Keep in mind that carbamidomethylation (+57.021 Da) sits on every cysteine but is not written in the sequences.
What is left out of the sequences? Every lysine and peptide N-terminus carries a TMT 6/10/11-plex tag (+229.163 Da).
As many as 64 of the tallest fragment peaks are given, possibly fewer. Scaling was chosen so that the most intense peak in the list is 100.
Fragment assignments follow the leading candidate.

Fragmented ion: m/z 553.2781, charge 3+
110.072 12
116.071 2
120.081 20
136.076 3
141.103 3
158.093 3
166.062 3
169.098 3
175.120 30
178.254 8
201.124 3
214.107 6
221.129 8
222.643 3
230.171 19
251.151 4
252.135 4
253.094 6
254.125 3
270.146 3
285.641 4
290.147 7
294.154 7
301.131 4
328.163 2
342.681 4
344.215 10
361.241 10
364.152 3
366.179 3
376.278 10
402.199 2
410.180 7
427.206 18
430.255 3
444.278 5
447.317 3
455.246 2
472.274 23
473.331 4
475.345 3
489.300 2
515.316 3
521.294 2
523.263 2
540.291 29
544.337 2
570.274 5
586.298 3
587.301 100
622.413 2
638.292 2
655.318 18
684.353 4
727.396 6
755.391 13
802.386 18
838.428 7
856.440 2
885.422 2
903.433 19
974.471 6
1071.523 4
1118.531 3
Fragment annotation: 175.12 (y1); 290.15 (y2); 427.21 (y3); 214.11 (y3++); 540.29 (y4); 655.32 (y5); 328.16 (y5++); 802.39 (y6); 903.43 (y7); 974.47 (y8); 1071.52 (y9); 344.22 (b1); 472.27 (b2); 587.30 (b3); 684.35 (b4); 755.39 (b5); 856.44 (b6); 1118.53 (b8); 158.09 (y1-NH3); 410.18 (y3-NH3); 523.26 (y4-NH3); 638.29 (y5-NH3); 885.42 (y7-H2O); 455.25 (b2-NH3); 570.27 (b3-NH3); 838.43 (b6-H2O); 444.28 (a2); 727.40 (a5); 141.10 (internal-PA-CO); 169.10 (internal-PA); 251.15 (internal-IH); 252.14 (internal-PAT-H2O); 253.09 (internal-HD); 270.15 (internal-PAT); 364.15 (internal-TFD); 366.18 (internal-DIH); 110.07 (immonium H); 120.08 (immonium F); 230.17 (tag ion)
Interpretation: NQDPATFDIHDR
Chance of being right: 99%
Chemical formula: C68[13C]4H109N20[15N]O24; Calculated monoisotopic mass: 1656.8059 Da; Precursor error: +4.0 ppm; Matched intensity: 81%; Bond coverage: 11 of 11; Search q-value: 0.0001; From protein: Metal dependent phosphohydrolase (Dhaf_3619, B8FQU9); Species: Desulfitobacterium hafniense

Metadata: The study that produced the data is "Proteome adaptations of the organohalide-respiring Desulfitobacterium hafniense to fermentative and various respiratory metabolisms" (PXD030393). Sample from Desulfitobacterium hafniense DCB-2. Recorded for this sample: strain: DCB-2; material: cells; extract: OFF-Gel peptide fraction; fraction: 01. Digestion enzyme: trypsin. The mass spectrometer used was Orbitrap Fusion Lumos, with HCD as the fragmentation method.